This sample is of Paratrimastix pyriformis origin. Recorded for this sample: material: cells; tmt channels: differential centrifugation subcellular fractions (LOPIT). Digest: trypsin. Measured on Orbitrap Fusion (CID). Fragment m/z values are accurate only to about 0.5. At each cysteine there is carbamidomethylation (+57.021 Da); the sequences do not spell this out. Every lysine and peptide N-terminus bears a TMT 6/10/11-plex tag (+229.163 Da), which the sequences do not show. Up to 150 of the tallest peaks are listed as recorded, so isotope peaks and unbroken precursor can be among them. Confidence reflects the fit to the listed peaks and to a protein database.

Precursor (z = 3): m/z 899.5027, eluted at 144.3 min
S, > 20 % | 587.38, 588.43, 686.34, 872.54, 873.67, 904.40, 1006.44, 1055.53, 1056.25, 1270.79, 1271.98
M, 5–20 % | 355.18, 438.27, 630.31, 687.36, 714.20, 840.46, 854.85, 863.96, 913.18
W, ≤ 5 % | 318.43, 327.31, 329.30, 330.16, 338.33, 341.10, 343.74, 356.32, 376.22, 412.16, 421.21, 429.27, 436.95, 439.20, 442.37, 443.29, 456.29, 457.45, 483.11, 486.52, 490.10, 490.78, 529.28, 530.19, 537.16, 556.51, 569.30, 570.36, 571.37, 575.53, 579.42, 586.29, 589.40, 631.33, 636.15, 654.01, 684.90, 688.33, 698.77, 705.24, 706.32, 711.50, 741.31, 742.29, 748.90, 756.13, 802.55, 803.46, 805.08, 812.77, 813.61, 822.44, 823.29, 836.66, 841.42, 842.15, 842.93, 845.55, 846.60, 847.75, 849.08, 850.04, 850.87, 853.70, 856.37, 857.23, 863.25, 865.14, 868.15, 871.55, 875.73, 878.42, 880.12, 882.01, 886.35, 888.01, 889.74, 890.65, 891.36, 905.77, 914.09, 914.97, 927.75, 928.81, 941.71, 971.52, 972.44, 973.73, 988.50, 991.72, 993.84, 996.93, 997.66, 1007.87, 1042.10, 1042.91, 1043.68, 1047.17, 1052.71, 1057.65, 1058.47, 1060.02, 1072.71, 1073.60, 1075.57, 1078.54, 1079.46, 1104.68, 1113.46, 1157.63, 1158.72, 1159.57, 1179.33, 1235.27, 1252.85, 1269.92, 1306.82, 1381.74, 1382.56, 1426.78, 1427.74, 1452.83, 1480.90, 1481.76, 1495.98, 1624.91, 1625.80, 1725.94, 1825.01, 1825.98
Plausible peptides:
1. VISTPLSDDLPQETVWVPNK (prob. 0.99)
Formula: C117[13C]8H200N26[15N]2O37
Theoretical neutral mass: 2695.4838 Da
Explained intensity: 68%
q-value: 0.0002
Organism: Paratrimastix pyriformis
Neutral mass: 2695.486 Da
Interpreted peaks: 376.22 -> y1, 587.38 -> y3, 686.34 -> y4, 872.54 -> y5, 971.52 -> y6, 714.20 -> y10²⁺, 630.31 -> b4, 840.46 -> b6, 1157.63 -> b9, 1270.79 -> b10, 636.15 -> b10²⁺, 913.18 -> b15²⁺, 1006.44 -> b16²⁺, 1055.53 -> b17²⁺, 570.36 -> y3-NH3, 996.93 -> b16-H2O²⁺, 854.85 -> b14-H2O²⁺ or b14-NH3²⁺, 904.40 -> b15-H2O²⁺ or b15-NH3²⁺, 571.37 -> y3-NH3 isotope, 588.43 -> y3 isotope, 631.33 -> b4 isotope, 687.36 -> y4 isotope, 841.42 -> b6 isotope, 873.67 -> y5 isotope, 972.44 -> y6 isotope, 1158.72 -> b9 isotope, 1271.98 -> b10 isotope